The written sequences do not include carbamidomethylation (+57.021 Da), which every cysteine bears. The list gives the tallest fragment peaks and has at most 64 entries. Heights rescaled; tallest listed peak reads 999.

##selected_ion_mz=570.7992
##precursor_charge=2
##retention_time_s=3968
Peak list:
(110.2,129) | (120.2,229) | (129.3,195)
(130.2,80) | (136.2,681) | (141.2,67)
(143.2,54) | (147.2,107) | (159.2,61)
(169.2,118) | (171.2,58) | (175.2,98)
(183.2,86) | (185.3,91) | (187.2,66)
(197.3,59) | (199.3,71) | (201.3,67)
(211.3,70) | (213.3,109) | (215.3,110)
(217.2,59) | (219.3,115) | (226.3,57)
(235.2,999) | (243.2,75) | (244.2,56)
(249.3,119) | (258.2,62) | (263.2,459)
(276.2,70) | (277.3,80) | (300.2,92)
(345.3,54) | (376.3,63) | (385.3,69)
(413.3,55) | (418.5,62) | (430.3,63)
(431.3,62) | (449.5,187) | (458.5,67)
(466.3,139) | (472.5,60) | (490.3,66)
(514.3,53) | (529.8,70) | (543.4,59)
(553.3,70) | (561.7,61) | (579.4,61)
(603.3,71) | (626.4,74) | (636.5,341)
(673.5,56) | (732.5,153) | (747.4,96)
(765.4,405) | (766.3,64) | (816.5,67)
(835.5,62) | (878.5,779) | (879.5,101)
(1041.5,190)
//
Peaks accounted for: 147.2: y(1); 276.2: y(2); 466.3: y(3); 579.4: y(4); 636.5: y(5); 765.4: y(6); 878.5: y(7); 1041.5: y(8); 263.2: b(2); 376.3: b(3); 129.3: y(1)-H2O; 258.2: y(2)-H2O; 747.4: y(6)-H2O; 235.2: a(2); 136.2: immonium Y; 766.3: y(6) isotope; 879.5: y(7) isotope
Plausible peptides:
  VYLEGLW[Trp->Kynurenin]EK, high, 90%
Formula: C54H81N11O16
Precursor mass error: -2.1 ppm
Matched intensity: 56%
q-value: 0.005

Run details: Sample details: organism: Salmonella enterica serovar Typhimurium; material: cells; medium: M9CA medium with glucose. Digestion: trypsin. Recorded on Orbitrap Fusion Lumos. Fragment tolerance: 0.5 m/z.